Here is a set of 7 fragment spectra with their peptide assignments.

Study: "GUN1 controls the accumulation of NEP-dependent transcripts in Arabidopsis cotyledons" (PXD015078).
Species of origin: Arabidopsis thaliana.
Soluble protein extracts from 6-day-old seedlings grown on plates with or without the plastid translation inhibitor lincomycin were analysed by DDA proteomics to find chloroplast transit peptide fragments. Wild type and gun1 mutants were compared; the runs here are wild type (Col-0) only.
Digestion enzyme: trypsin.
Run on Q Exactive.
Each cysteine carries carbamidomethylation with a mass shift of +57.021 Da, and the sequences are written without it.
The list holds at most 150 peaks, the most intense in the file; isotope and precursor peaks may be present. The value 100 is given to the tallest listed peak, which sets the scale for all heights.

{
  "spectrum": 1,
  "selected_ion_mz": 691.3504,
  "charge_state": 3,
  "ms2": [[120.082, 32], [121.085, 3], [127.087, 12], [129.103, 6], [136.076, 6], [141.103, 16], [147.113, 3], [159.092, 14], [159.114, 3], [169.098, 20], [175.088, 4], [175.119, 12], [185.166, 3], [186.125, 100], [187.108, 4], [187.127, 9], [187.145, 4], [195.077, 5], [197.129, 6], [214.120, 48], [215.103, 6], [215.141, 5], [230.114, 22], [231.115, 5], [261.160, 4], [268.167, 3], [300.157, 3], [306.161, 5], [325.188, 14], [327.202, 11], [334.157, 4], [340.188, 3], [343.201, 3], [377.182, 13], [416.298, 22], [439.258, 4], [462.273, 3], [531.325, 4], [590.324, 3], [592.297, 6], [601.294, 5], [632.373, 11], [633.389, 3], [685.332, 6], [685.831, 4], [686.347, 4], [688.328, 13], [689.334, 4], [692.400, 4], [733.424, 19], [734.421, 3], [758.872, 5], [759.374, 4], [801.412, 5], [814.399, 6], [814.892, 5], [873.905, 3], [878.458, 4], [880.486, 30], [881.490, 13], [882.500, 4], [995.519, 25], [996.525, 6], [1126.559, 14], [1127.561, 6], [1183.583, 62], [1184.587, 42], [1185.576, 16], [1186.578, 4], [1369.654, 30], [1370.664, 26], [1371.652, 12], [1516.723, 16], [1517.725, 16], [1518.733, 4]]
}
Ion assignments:
175.119  y1 +R
416.298  y3 +KL
531.325  y4 +D
632.373  y5 +T
733.424  y6 +T
880.486  y7 +F
995.519  y8 +D
1126.559  y9 +M
1183.583  y10 +G
592.297  y10++
1369.654  y11 +W
685.332  y11++
1516.723  y12 +F
758.872  y12++
214.120  b2 +NV
327.202  b3 +L
686.347  b6-NH3
186.125  a2
187.145  LT-CO internal
197.129  LT-H2O internal
215.141  LT internal
230.114  TQ internal
306.161  FW-CO internal
334.157  FW internal
377.182  TQF internal
120.082  imm F
159.092  imm W
121.085  imm F 13C
187.127  a2 13C
231.115  TQ internal 13C
685.831  y11++ 13C
734.421  y6 13C
759.374  y12++ 13C
881.490  y7 13C
882.500  y7 13C2
996.525  y8 13C
1127.561  y9 13C
1184.587  y10 13C
1370.664  y11 13C
1517.725  y12 13C
1518.733  y12 13C2
Best candidate: NVLTQFWGMDFTTDKLR
Estimated probability: 0.99
Competing matches: none

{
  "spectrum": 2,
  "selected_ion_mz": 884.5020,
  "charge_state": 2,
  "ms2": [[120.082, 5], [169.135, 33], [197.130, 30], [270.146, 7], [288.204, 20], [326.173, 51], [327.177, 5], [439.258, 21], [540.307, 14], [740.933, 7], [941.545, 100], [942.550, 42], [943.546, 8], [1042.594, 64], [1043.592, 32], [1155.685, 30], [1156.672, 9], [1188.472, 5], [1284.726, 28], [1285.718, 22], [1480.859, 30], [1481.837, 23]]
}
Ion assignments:
288.204  y2 +LR
941.545  y8
1042.594  y9 +T
1155.685  y10 +I
1284.726  y11 +E
1480.859  y13 +PV
740.933  y13++
270.146  b3-H2O
169.135  PV-CO internal
197.130  PV internal
326.173  PVE internal
439.258  IPVE internal
540.307  PVEIT internal
327.177  PVE internal 13C
942.550  y8 13C
943.546  y8 13C2
1043.592  y9 13C
Best candidate: SSIPVEITPIIQSDLR
Estimated probability: 0.90
Competing matches: none

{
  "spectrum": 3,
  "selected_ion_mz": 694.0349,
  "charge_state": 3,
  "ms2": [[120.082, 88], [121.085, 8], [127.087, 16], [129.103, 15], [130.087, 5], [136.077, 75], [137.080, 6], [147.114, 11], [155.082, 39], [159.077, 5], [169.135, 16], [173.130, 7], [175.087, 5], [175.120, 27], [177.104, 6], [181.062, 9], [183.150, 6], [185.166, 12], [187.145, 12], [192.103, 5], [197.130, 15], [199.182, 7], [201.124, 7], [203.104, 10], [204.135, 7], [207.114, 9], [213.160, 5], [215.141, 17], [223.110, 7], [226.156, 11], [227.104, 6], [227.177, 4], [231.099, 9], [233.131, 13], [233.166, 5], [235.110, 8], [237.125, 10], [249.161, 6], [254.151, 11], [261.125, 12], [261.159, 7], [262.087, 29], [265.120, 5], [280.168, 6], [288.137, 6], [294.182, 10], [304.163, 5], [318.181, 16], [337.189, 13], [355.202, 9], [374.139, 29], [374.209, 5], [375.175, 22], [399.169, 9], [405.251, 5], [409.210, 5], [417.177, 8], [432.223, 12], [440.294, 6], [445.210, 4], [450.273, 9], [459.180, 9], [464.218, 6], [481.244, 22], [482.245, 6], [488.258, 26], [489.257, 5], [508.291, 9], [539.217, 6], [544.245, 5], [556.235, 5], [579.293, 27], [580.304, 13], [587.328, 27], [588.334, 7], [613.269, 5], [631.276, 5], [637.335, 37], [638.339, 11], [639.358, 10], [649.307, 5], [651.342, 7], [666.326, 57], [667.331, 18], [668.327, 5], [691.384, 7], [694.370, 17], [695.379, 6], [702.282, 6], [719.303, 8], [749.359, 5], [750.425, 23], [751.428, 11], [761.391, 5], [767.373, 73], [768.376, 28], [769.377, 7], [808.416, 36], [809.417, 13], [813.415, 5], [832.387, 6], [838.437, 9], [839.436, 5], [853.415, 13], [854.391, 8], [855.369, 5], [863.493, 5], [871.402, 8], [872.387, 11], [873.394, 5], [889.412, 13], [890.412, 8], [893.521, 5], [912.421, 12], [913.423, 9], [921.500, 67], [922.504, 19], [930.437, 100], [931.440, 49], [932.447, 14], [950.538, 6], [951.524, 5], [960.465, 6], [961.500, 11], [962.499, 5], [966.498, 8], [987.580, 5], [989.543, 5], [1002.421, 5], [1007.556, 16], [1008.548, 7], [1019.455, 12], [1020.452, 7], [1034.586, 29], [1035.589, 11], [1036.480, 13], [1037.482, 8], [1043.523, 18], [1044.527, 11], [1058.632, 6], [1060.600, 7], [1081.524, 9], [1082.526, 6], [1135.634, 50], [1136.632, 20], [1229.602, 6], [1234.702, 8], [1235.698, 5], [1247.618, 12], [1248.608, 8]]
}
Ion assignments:
147.114  y1 +K
204.135  y2 +G
318.181  y3 +N
481.244  y4 +Y
580.304  y5 +V
637.335  y6 +G
750.425  y7 +I
863.493  y8 +I
950.538  y9 +S
1007.556  y10 +G
262.087  b2 +NM[Oxidation]
375.175  b3 +I
488.258  b4 +I
587.328  b5 +V
813.415  b7 +PE
960.465  b8 +M[Oxidation]
129.103  y1-H2O
130.087  y1-NH3
464.218  y4-NH3
989.543  y10-H2O
374.139  PEM[Oxidation] internal
544.245  PEM[Oxidation]IG internal
631.276  PEM[Oxidation]IGS internal
136.077  imm Y
137.080  imm Y 13C
482.245  y4 13C
489.257  b4 13C
588.334  b5 13C
638.339  y6 13C
751.428  y7 13C
Best candidate: NM[Oxidation]IIVPEM[Oxidation]IGSIIGVYNGK
Estimated probability: 0.99
Competing matches: none

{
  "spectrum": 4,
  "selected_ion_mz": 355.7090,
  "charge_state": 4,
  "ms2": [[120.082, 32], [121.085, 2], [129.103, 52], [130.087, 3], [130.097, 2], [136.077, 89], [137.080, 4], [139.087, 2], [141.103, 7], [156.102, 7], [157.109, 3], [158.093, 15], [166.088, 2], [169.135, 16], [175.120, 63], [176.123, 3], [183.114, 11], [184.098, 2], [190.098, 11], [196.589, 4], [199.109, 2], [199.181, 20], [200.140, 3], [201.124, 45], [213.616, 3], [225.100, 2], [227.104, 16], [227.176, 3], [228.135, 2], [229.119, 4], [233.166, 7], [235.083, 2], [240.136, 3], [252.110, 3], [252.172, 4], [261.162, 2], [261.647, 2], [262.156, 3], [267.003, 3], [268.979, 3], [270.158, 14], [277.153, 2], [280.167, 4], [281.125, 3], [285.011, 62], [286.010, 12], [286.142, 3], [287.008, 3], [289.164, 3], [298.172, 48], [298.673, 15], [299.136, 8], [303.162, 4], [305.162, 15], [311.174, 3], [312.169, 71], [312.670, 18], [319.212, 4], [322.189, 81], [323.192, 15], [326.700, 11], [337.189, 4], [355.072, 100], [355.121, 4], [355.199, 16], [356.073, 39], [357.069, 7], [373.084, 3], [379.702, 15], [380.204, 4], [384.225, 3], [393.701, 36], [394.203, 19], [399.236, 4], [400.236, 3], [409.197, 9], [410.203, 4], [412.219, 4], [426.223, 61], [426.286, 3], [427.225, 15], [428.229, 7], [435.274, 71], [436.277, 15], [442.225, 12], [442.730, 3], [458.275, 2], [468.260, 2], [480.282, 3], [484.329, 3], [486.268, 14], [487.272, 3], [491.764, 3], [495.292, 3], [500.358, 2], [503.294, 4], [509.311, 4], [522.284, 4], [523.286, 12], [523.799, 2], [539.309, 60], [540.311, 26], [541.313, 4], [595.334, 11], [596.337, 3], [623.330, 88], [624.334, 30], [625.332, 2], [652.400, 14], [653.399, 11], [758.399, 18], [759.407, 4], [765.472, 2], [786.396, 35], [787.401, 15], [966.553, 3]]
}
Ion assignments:
175.120  y1 +R
426.223  y3 +NH
213.616  y3++
539.309  y4 +I
270.158  y4++
652.400  y5 +L
326.700  y5++
765.472  y6 +L
966.553  y8 +SN
229.119  b2 +DL
157.109  y1-H2O
158.093  y1-NH3
409.197  y3-NH3
522.284  y4-NH3
261.647  y4-NH3++
523.799  y9-NH3++
523.286  b5-H2O
201.124  a2
281.125  PSN-H2O internal
299.136  PSN internal
412.219  PSNL internal
176.123  y1 13C
410.203  y3-NH3 13C
427.225  y3 13C
428.229  y3 13C2
540.311  y4 13C
541.313  y4 13C2
653.399  y5 13C
Best candidate: DLKPSNLLINHR
Estimated probability: 0.99
Competing matches: none

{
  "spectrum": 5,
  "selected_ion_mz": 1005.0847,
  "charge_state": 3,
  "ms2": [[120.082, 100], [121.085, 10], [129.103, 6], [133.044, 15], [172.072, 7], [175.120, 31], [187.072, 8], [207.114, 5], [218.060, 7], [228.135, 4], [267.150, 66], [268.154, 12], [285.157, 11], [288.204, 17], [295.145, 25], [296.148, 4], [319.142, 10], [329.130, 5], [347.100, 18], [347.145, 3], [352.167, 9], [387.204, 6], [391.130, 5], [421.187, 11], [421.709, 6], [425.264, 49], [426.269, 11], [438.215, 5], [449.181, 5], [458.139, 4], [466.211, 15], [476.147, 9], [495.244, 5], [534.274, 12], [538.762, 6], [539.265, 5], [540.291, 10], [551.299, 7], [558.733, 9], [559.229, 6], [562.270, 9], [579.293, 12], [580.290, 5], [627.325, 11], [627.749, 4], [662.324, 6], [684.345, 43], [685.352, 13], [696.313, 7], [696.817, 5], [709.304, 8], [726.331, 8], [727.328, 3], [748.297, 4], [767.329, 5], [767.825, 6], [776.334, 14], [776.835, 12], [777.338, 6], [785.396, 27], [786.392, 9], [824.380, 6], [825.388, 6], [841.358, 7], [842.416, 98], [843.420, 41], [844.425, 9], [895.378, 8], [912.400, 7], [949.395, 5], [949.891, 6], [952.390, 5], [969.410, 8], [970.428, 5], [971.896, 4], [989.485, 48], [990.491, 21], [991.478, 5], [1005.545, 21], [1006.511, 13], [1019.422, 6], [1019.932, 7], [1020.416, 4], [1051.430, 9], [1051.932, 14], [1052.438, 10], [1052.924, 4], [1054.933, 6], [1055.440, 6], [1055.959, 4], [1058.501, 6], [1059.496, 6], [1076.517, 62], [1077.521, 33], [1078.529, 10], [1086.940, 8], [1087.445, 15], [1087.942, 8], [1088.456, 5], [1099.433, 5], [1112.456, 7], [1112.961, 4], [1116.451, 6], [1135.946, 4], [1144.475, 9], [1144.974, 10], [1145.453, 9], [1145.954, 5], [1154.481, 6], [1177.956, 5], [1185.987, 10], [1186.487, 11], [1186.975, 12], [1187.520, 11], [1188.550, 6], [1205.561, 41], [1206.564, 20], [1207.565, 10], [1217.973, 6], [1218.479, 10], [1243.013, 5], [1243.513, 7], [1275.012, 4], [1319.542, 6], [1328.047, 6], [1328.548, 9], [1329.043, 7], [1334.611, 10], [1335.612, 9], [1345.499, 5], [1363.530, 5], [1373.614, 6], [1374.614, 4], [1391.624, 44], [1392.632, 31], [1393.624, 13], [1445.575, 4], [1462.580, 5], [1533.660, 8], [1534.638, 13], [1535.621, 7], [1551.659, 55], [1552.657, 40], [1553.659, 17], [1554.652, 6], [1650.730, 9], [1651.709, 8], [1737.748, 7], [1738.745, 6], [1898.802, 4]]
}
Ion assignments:
175.120  y1 +R
288.204  y2 +I
425.264  y3 +H
540.291  y4 +D
627.325  y5 +S
684.345  y6 +G
785.396  y7 +T
842.416  y8 +G
421.709  y8++
989.485  y9 +F
495.244  y9++
1076.517  y10 +S
538.762  y10++
1205.561  y11 +E
1334.611  y12 +E
1391.624  y13 +G
696.313  y13++
1551.659  y14 +C
776.334  y14++
1650.730  y15 +V
1737.748  y16 +S
949.395  y17++ +C
1051.430  y19++ +GM[Oxidation]
1086.940  y20++ +A
1144.475  y21++ +D
1217.973  y22++ +M[Oxidation]
295.145  b2 +FF
352.167  b3 +G
466.211  b4 +N
579.293  b5 +L
726.331  b6 +M[Oxidation]
841.358  b7 +D
912.400  b8 +A
969.410  b9 +G
1116.451  b10 +M[Oxidation]
1363.530  b12 +CS
1462.580  b13 +V
825.388  y8-NH3
1058.501  y10-H2O
1188.550  y11-NH3
1373.614  y13-H2O
1533.660  y14-H2O
1534.638  y14-NH3
767.329  y14-H2O++
767.825  y14-NH3++
1019.422  y19-CH4SO++
1112.456  y21-CH4SO++
1135.946  y21-NH3++
449.181  b4-NH3
562.270  b5-NH3
709.304  b6-NH3
895.378  b8-NH3
952.390  b9-NH3
1099.433  b10-NH3
1345.499  b12-H2O
1445.575  b13-NH3
267.150  a2
438.215  a4
551.299  a5
1088.456  a10
172.072  GN internal
187.072  DA internal
218.060  CG internal
228.135  NL internal
285.157  GNL internal
319.142  FGN internal
391.130  M[Oxidation]DAG internal
476.147  CGEE internal
120.082  imm F
133.044  imm C(cam)
121.085  imm F 13C
268.154  a2 13C
296.148  b2 13C
426.269  y3 13C
539.265  y10++ 13C
685.352  y6 13C
696.817  y13++ 13C
727.328  b6 13C
776.835  y14++ 13C
777.338  y14++ 13C2
843.420  y8 13C
844.425  y8 13C2
949.891  y17++ 13C
990.491  y9 13C
1019.932  y19-CH4SO++ 13C
1051.932  y19++ 13C
1052.438  y19++ 13C2
1059.496  y10-H2O 13C
1077.521  y10 13C
1078.529  y10 13C2
1087.445  y20++ 13C
1087.942  y20++ 13C2
1112.961  y21-CH4SO++ 13C
1144.974  y21++ 13C
1206.564  y11 13C
1207.565  y11 13C2
1218.479  y22++ 13C
1335.612  y12 13C
1374.614  y13-H2O 13C
1392.632  y13 13C
1393.624  y13 13C2
1552.657  y14 13C
1553.659  y14 13C2
1554.652  y14 13C3
1738.745  y16 13C
Best candidate: FFGNLM[Oxidation]DAGM[Oxidation]CSVCGEESFGTGSDHIR
Estimated probability: 0.99
Competing matches: none

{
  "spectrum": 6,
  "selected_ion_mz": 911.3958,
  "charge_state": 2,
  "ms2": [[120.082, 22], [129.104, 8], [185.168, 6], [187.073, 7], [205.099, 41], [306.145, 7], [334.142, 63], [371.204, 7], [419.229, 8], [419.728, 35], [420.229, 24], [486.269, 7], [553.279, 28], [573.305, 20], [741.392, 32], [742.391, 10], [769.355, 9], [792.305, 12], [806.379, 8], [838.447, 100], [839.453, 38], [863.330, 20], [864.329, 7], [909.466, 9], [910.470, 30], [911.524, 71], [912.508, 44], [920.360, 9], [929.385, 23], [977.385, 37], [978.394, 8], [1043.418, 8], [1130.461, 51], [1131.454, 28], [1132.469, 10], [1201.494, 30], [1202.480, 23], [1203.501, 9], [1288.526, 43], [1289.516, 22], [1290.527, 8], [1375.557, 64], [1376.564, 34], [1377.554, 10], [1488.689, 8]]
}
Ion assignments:
553.279  y4
769.355  y6 +TD
929.385  y7 +C
1043.418  y8 +N
1130.461  y9 +S
1201.494  y10 +A
1288.526  y11 +S
1375.557  y12 +S
205.099  b2 +FG
334.142  b3 +E
306.145  a3
187.073  GE internal
120.082  imm F
1376.564  y12 13C
Best candidate: FGEISSASNCTDYQSR
Estimated probability: 0.99
Competing matches: none

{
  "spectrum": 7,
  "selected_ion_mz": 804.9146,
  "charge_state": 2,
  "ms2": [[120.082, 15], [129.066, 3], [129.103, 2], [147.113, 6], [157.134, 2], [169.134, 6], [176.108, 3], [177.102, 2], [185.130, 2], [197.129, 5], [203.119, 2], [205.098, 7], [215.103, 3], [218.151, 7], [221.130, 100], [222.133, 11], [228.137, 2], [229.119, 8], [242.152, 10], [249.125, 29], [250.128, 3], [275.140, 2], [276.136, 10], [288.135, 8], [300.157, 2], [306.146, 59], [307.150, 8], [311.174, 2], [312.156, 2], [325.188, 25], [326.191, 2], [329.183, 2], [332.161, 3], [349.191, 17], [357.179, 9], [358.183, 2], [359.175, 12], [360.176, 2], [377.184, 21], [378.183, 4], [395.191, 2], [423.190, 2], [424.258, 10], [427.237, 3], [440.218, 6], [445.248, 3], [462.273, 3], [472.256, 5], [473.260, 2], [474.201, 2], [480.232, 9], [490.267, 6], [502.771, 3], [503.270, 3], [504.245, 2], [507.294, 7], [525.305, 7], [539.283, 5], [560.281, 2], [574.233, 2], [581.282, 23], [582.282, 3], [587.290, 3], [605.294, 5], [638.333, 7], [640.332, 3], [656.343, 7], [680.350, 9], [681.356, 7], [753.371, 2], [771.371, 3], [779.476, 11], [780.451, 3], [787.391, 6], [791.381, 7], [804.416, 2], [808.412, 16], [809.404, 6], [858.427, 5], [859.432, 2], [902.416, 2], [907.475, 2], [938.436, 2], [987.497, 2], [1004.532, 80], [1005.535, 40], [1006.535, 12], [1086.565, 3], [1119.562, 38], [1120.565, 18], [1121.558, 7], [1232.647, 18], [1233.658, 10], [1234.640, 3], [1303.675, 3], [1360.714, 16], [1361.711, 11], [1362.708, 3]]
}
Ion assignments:
147.113  y1 +K
218.151  y2 +A
349.191  y3 +M
480.232  y4 +M
581.282  y5 +T
680.350  y6 +V
808.412  y7 +Q
907.475  y8 +V
1004.532  y9 +P
502.771  y9++
1119.562  y10 +D
560.281  y10++
1232.647  y11 +L
1303.675  y12 +A
1360.714  y13 +G
249.125  b2 +TF
306.146  b3 +G
377.184  b4 +A
490.267  b5 +L
605.294  b6 +D
129.103  y1-H2O
332.161  y3-NH3
791.381  y7-NH3
987.497  y9-NH3
288.135  b3-H2O
359.175  b4-H2O
472.256  b5-H2O
587.290  b6-H2O
221.130  a2
462.273  a5
129.066  GA internal
157.134  AL-CO internal
169.134  PV-CO internal
177.102  FG-CO internal
185.130  AL internal
197.129  PV internal
205.098  FG internal
228.137  VQ internal
229.119  LD internal
242.152  GAL internal
276.136  FGA internal
300.157  ALD internal
311.174  QVT-H2O internal
312.156  DPV internal
325.188  PVQ internal
329.183  QVT internal
357.179  GALD internal
424.258  PVQV internal
440.218  DPVQ internal
525.305  PVQVT internal
656.343  PVQVTM internal
120.082  imm F
222.133  a2 13C
250.128  b2 13C
307.150  b3 13C
326.191  PVQ internal 13C
358.183  GALD internal 13C
360.176  b4-H2O 13C
473.260  b5-H2O 13C
582.282  y5 13C
681.356  y6 13C
1005.535  y9 13C
1006.535  y9 13C2
1120.565  y10 13C
1233.658  y11 13C
1361.711  y13 13C
1362.708  y13 13C2
Best candidate: TFGALDPVQVTMMAK
Estimated probability: 0.99
Competing matches: none